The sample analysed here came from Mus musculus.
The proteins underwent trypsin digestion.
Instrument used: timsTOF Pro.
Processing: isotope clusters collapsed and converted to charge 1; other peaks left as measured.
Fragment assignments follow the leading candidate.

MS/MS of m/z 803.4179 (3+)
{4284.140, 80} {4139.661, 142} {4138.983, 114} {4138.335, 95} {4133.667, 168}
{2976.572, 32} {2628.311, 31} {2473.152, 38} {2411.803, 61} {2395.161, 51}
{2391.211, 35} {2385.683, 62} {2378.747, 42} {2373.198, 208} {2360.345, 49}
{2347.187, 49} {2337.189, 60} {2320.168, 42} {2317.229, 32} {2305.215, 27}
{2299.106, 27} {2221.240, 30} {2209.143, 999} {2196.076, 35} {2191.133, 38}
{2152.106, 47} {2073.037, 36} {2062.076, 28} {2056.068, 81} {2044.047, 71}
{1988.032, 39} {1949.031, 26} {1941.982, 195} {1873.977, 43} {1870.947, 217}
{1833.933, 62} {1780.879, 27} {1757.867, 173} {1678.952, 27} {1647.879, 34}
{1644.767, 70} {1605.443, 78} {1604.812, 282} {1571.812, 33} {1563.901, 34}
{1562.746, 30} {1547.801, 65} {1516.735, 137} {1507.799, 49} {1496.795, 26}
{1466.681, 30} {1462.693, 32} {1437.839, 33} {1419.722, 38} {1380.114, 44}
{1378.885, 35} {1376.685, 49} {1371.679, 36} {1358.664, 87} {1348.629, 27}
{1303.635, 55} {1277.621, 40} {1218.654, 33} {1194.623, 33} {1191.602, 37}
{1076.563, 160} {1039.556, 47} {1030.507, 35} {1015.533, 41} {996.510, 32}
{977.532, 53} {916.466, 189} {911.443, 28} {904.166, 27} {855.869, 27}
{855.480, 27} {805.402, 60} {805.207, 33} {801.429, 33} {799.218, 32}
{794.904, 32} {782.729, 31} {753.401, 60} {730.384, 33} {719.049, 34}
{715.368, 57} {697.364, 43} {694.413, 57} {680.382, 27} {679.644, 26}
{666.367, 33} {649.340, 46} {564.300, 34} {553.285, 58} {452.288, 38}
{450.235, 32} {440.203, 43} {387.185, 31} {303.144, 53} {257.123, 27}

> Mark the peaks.
257.123  b3
303.144  y2
440.203  y3
450.235  b5-NH3
553.285  y4
666.367  y5
697.364  b13++
753.401  y6
916.466  y7
1015.533  y8
1076.563  y18++
1376.685  b13-NH3
1644.767  y13
1757.867  y14
1870.947  y15
1941.982  y16
2152.106  y18
2191.133  y19-H2O
2209.143  y19
2320.168  y20-NH3
2337.189  y20

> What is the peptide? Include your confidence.
AQGPLAILEHFDTVYSILHHF [firm]

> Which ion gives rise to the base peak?
The peak at m/z 2209.143 belongs to y19, i.e. the last 19 residues (GPLAILEHFDTVYSILHHF), charge 1+.

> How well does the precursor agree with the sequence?
Compared with the calculated m/z (803.4181), the error amounts to -0.2 ppm.

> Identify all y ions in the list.
y2, y3, y4, y5, y6, y7, y8, y13, y14, y15, y16, y18, y19 and y20.

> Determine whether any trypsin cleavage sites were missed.
The peptide contains none.